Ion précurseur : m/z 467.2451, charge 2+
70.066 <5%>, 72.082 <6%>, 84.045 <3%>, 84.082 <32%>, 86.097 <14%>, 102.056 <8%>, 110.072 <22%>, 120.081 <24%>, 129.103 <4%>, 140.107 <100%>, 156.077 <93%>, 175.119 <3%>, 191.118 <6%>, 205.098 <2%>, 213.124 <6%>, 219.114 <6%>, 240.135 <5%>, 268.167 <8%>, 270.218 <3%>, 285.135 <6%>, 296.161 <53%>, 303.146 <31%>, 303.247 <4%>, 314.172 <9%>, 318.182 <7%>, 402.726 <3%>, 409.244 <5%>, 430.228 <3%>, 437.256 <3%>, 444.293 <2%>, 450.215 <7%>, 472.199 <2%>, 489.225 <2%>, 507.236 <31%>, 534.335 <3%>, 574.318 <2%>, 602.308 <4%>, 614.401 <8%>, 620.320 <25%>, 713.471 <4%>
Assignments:
m/z 156.08: y1+ +H
m/z 303.15: y2+ +F
m/z 450.22: y3+ +F
m/z 507.24: y4+ +G
m/z 620.32: y5+ +L
m/z 402.73: y6++ +K(prop)
m/z 314.17: b2+ +EK(prop)
m/z 285.14: y2-H2O+
m/z 489.23: y4-H2O+
m/z 296.16: b2-H2O+
m/z 409.24: b3-H2O+
m/z 102.06: a1+
m/z 205.10: int GF
m/z 318.18: int LGF
m/z 84.05: E-H2O immonium
m/z 86.10: L/I immonium
m/z 110.07: H immonium
m/z 120.08: F immonium
Peptide: EK(prop)LGFFH (fairly confident, 90%)
Theoretical neutral mass: 932.4756 Da | Mass error: +0.0 ppm | Bonds covered: 6 of 6 | Source protein: Glia maturation factor beta (GMFB, P60983) | Location: 136-142 | Organism: Homo sapiens | Measured neutral mass: 932.476 Da

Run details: The sample was sourced from Homo sapiens. The protease used was trypsin. Instrument used: Q Exactive HF. Fragmentation used: HCD.